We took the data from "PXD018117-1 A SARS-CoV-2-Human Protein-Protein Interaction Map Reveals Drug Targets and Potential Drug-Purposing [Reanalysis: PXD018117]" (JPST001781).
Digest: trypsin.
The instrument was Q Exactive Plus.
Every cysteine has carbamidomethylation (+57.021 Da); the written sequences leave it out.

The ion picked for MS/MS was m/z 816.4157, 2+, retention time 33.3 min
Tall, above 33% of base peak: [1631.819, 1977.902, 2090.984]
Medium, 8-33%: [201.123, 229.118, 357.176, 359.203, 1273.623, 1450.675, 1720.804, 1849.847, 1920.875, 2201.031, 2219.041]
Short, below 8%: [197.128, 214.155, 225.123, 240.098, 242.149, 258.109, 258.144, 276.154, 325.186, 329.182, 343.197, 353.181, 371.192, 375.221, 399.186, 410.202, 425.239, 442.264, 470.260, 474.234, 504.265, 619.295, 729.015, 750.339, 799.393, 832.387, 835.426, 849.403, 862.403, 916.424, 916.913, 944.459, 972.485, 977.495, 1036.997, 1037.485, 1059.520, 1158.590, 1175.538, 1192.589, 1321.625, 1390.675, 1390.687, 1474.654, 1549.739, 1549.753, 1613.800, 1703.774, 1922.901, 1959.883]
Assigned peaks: 359.203 y3, 835.426 y7, 972.485 y8, 1059.520 y9, 1390.675 y12, 242.149 b2, 343.197 b3, 474.234 b4, 944.459 b8, 1158.590 b10, 1273.623 b11, 225.123 b2-NH3, 325.186 b3-H2O, 214.155 a2, 1631.819 precursor
Possible identities:
1) LQTMVSHFTIDPSR (0.90)
Chemical formula: C71H114N20O22S
Monoisotopic mass: 1630.8137 Da
Backbone bonds with an ion: 9 of 13
Precursor neutral mass: 1630.817 Da